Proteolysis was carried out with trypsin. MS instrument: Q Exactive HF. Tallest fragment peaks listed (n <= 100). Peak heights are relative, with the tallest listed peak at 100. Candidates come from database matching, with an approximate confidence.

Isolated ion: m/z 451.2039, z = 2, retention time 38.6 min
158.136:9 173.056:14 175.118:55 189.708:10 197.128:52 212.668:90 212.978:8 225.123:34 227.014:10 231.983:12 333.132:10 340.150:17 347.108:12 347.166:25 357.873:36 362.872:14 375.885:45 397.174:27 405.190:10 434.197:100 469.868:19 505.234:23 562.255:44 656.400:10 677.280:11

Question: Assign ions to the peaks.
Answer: 175.118 (y1+) | 347.166 (y3+) | 434.197 (y4+) | 505.234 (y5+) | 562.255 (y6+) | 677.280 (y7+) | 225.123 (b2+) | 340.150 (b3+) | 397.174 (b4+) | 197.128 (a2+) | 173.056 (internal-DG)

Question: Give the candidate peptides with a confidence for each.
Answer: [-17.0265]-QLDGASGDR, 99%

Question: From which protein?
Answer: Uncharacterized protein (CHLRE_17g720450v5, A0A2K3CQA7), residues 367 to 375.

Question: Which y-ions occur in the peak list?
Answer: y1, y3, y4, y5, y6 and y7.